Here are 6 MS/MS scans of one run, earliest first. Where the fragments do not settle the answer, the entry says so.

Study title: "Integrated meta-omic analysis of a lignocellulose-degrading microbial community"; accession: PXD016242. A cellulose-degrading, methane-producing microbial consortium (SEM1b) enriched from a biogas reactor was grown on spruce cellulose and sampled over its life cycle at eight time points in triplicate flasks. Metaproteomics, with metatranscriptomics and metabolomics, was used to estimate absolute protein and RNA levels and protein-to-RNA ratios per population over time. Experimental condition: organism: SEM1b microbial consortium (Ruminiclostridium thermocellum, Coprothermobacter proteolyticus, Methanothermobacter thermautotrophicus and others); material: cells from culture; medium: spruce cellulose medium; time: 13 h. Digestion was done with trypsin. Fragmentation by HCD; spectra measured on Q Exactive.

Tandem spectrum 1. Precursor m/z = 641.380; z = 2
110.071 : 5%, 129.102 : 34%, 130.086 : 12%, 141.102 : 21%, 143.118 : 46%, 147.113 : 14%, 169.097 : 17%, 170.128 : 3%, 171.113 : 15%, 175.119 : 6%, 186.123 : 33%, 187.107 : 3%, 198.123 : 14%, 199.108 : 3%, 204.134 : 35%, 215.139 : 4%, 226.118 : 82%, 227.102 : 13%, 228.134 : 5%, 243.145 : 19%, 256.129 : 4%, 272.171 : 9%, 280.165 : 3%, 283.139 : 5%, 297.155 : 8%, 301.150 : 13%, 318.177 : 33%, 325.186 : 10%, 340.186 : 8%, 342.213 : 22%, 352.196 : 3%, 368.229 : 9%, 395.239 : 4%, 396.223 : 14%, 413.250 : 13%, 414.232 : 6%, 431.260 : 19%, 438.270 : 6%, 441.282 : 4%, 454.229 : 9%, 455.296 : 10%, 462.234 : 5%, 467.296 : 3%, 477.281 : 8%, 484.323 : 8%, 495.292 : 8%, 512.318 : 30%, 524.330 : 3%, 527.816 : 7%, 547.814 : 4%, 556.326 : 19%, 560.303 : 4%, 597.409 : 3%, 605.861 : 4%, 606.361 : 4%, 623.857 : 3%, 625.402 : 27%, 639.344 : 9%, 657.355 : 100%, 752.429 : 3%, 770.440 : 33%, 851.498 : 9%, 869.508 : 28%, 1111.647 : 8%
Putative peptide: AVGK[Carbamidomethyl]VIPELNGK, 0.90
Modifications: carbamidomethylation on K4
Molecular formula: C57H100N16O17
Matched intensity: 75%
Backbone bonds with an ion: 11 of 11
Assigned peaks: 129.10 = y(1)-H2O | 130.09 = y(1)-NH3 | 143.12 = a(2) | 147.11 = y(1) | 171.11 = b(2) | 186.12 = y(2)-H2O | 187.11 = y(2)-NH3 | 199.11 = int. PE-CO | 204.13 = y(2) | 227.10 = int. PE | 228.13 = b(3) | 243.15 = int. GK[Carbamidomethyl] | 301.15 = y(3)-NH3 | 318.18 = y(3) | 340.19 = int. IPE | 342.21 = int. VGK[Carbamidomethyl] | 395.24 = b(4)-H2O | 396.22 = b(4)-NH3 | 413.25 = b(4) | 414.23 = y(4)-NH3 | 431.26 = y(4) | 441.28 = int. VGK[Carbamidomethyl]V | 454.23 = int. PELN | 455.30 = int. GK[Carbamidomethyl]VI | 484.32 = a(5) | 495.29 = b(5)-NH3 | 512.32 = b(5) | 527.82 = y(9)²⁺ | 547.81 = y(10)-NH3²⁺ | 556.33 = y(10)²⁺ | 560.30 = y(5) | 597.41 = a(6) | 605.86 = y(11)²⁺ | 606.36 = y(11)²⁺ isotope | 625.40 = b(6) | 639.34 = y(6)-H2O | 657.36 = y(6) | 752.43 = y(7)-H2O | 770.44 = y(7) | 851.50 = b(8) | 869.51 = y(8) | 1111.65 = y(10)

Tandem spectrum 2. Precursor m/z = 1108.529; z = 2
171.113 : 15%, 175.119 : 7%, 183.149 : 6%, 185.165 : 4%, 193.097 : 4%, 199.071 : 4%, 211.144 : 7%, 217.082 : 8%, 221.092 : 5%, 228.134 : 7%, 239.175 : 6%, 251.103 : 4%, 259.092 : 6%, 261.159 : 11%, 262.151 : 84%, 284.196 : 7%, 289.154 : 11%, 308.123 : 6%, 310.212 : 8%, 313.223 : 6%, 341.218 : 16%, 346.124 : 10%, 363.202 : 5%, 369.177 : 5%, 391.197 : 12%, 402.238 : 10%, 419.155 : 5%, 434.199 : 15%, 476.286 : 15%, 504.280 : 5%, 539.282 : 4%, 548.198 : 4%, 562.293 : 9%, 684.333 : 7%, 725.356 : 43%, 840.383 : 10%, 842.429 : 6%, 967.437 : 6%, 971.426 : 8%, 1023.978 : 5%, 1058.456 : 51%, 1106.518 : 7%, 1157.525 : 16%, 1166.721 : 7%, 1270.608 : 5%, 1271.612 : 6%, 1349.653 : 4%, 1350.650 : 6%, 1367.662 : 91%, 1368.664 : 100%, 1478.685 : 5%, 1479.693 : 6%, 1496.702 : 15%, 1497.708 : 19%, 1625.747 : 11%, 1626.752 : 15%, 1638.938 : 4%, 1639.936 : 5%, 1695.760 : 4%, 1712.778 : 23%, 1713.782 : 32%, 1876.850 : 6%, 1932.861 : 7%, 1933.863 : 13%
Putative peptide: GILGYTEDEVVSSD[Carbamidomethyl]FIGDSR, 0.15; alternatively GILGYTEDE[Carbamidomethyl]VVSSDFIGDSR, 0.15
The fragments leave the site open.
Assigned peaks for the leading candidate: 171.11 = b(2) | 175.12 = y(1) | 262.15 = y(2) | 284.20 = b(3) | 313.22 = a(4) | 341.22 = b(4) | 346.12 = int. TED | 434.20 = y(4) | 476.29 = a(5) | 504.28 = b(5) | 1350.65 = b(13)

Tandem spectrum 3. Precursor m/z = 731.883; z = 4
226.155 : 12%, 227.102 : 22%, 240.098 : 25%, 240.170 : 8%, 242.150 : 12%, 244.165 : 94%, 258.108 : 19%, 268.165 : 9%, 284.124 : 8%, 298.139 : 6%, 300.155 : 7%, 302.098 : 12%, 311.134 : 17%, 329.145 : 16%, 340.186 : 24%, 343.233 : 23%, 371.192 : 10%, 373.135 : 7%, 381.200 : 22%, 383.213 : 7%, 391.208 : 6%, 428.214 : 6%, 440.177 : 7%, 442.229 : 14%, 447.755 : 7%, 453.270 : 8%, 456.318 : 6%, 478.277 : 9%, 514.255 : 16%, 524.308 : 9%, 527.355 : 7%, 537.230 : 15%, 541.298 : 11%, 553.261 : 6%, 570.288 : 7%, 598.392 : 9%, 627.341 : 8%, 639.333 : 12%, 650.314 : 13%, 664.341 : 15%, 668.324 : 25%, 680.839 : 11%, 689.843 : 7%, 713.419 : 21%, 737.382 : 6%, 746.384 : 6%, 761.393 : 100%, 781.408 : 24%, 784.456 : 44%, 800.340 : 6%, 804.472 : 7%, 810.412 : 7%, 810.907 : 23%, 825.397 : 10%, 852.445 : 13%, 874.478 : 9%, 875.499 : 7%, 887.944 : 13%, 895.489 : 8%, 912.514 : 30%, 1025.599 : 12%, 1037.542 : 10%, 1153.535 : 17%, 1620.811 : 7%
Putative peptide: TQHQ[Deamidated]LIDGHVFTIEPGIYLPGEFGVR, 0.50; alternatively TQ[Deamidated]HQLIDGHVFTIEPGIYLPGEFGVR, 0.30
The fragments leave the site open.
Assigned peaks for the leading candidate: 240.10 = b(4)-NH3²⁺ | 268.17 = int. PGI | 284.12 = int. EPG | 340.19 = int. IEP | 381.20 = y(7)²⁺ | 478.28 = y(4) | 664.34 = y(6) | 680.84 = b(12)-H2O²⁺ | 689.84 = b(12)²⁺ | 737.38 = b(13)-H2O²⁺ | 746.38 = b(13)²⁺ | 761.39 = y(7) | 810.91 = b(14)²⁺ | 874.48 = y(8) | 887.94 = b(16)²⁺ | 1037.54 = y(9) | 1620.81 = b(14)

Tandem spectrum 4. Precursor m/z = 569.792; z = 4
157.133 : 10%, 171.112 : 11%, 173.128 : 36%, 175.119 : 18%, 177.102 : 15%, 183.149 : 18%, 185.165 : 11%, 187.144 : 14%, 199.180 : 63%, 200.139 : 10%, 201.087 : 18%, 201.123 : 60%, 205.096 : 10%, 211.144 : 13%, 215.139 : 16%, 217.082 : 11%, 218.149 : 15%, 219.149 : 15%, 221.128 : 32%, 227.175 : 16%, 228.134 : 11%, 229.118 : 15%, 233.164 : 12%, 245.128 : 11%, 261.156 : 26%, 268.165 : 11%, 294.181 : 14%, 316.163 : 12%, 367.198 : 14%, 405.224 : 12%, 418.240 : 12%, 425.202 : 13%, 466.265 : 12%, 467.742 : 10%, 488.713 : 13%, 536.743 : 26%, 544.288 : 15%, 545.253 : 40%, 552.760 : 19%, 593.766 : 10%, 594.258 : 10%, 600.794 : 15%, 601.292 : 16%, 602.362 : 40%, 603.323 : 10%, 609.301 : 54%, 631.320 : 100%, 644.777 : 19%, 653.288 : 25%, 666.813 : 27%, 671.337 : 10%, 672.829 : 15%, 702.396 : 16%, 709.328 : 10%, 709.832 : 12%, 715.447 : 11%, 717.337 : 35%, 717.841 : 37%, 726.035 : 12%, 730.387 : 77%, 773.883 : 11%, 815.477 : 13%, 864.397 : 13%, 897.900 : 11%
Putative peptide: unidentified

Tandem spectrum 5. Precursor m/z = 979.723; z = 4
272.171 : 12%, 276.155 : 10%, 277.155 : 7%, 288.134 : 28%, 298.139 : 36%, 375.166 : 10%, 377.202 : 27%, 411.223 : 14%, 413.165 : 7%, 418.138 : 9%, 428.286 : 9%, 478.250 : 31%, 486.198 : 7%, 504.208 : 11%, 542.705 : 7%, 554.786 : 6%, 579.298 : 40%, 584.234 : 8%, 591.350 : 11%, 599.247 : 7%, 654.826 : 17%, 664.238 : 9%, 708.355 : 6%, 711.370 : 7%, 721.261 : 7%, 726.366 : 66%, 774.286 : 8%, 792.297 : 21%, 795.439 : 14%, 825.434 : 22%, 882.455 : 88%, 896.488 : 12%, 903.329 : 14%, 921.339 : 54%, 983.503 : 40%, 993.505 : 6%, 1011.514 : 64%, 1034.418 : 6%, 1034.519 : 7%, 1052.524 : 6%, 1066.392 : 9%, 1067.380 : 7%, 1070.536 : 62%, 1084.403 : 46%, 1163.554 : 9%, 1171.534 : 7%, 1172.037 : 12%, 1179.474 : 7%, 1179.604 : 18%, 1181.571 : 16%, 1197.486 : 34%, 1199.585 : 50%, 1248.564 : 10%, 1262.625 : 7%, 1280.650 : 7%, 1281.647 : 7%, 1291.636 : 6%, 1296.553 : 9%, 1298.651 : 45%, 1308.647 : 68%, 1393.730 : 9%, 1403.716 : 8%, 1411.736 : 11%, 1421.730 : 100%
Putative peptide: KISVYGFTDPAEIPW[Trp->Kynurenin]SEC[Carbamidomethyl]GAEYIVESTGVFTTTEK, 0.80
Assigned peaks: 276.16 = y(2) | 277.16 = int. YI | 288.13 = int. PW[Trp->Kynurenin] | 298.14 = int. PAE | 375.17 = int. PW[Trp->Kynurenin]S | 377.20 = y(3) | 411.22 = int. PAEI | 413.17 = int. DPAE | 418.14 = int. EC[Carbamidomethyl]GA | 428.29 = b(4) | 478.25 = y(4) | 504.21 = int. PW[Trp->Kynurenin]SE | 554.79 = b(10)²⁺ | 579.30 = y(5) | 591.35 = b(5) | 654.83 = b(12)²⁺ | 664.24 = int. PW[Trp->Kynurenin]SEC[Carbamidomethyl] | 708.36 = y(6)-H2O | 711.37 = b(13)²⁺ | 721.26 = int. PW[Trp->Kynurenin]SEC[Carbamidomethyl]G | 726.37 = y(6) | 795.44 = b(7) | 825.43 = y(7) | 882.46 = y(8) | 896.49 = b(8) | 983.50 = y(9) | 993.51 = b(9)-H2O | 1011.51 = b(9) | 1052.52 = y(10)-H2O | 1070.54 = y(10) | 1171.53 = b(21)²⁺ | 1172.04 = b(21)²⁺ isotope | 1179.60 = b(11) | 1181.57 = y(11)-H2O | 1199.59 = y(11) | 1280.65 = a(12) | 1281.65 = a(12) isotope | 1298.65 = y(12) | 1308.65 = b(12) | 1393.73 = y(13)-H2O | 1403.72 = b(13)-H2O | 1411.74 = y(13) | 1421.73 = b(13)

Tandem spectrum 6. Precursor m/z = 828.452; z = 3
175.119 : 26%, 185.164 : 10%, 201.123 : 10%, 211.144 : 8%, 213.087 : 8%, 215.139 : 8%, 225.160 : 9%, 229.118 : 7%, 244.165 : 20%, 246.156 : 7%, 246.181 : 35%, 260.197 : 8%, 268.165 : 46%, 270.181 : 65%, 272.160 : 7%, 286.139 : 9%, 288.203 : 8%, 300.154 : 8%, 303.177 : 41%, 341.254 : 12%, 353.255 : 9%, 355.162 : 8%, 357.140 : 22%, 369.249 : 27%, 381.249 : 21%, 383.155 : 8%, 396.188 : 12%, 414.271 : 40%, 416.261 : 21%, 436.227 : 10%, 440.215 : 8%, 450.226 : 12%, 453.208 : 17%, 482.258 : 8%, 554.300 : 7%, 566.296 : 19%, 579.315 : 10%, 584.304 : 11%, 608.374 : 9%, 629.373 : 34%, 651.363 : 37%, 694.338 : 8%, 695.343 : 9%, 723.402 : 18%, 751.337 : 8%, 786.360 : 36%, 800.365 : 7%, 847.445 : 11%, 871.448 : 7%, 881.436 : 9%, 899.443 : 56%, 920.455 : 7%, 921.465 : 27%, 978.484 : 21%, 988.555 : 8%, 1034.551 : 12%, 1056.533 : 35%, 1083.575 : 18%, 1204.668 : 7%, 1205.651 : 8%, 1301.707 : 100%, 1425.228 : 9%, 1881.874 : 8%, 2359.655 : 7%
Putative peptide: Q[Deamidated]GVQGISDLIAVPGLINLDFADVK, 0.95
Modifications: deamidation on Q1
Molecular formula: C112H183N27O36
Matched intensity: 44%
Backbone bonds with an ion: 12 of 23
Species: Thermoclostridium stercorarium
Assigned peaks: 246.18 = y(2) | 268.17 = int. AVP | 286.14 = b(3) | 381.25 = int. IAVP | 396.19 = b(4)-H2O | 453.21 = b(5)-H2O | 566.30 = b(6)-H2O | 579.32 = y(5) | 584.30 = b(6) | 608.37 = int. PGLINL | 651.36 = y(12)²⁺ | 694.34 = y(6) | 786.36 = b(8) | 871.45 = a(9) | 881.44 = b(9)-H2O | 899.44 = b(9) | 921.47 = y(8) | 1034.55 = y(9) | 1083.58 = b(11) | 1204.67 = y(11) | 1301.71 = y(12)